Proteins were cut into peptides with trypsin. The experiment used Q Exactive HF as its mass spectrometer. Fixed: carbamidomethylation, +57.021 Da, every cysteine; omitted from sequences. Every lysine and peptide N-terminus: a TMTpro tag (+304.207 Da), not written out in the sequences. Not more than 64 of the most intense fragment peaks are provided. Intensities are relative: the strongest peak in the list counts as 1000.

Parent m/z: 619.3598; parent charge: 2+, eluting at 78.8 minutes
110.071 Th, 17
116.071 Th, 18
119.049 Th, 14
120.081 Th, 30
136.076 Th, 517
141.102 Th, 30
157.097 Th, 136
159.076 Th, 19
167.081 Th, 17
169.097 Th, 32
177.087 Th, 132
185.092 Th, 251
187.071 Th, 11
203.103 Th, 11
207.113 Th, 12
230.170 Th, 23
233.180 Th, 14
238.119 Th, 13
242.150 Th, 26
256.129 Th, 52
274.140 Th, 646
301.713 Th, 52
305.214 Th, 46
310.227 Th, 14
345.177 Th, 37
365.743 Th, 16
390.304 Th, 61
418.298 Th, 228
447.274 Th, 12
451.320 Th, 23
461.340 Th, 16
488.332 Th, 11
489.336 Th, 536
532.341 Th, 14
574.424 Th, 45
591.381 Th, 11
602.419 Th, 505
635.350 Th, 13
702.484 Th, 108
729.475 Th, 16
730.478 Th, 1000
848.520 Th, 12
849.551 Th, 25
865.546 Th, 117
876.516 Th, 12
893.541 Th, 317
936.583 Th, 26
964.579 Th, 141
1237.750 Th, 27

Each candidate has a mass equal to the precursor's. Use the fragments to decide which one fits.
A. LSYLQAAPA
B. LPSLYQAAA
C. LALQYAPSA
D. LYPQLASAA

Pick C, LALQYAPSA.

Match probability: 99%
Peak identities:
- 730.478: b4
- 274.140: y3
- 489.336: b2
- 136.076: immonium Y
- 602.419: b3
- 893.541: b5
- 185.092: PS internal
- 418.298: b1
- 964.579: b6
- 157.097: PS-CO internal
- 177.087: y2
- 865.546: a5
- 702.484: a4
- 390.304: a1
- 256.129: y3-H2O
- 305.214: whole tag
- 574.424: a3
- 345.177: y4
- 169.097: AP internal
- 141.102: AP-CO internal
- 936.583: a6
- 242.150: LQ internal
- 159.076: y2-H2O
- 167.081: PS-H2O internal
- 461.340: a2
- 876.516: b5-NH3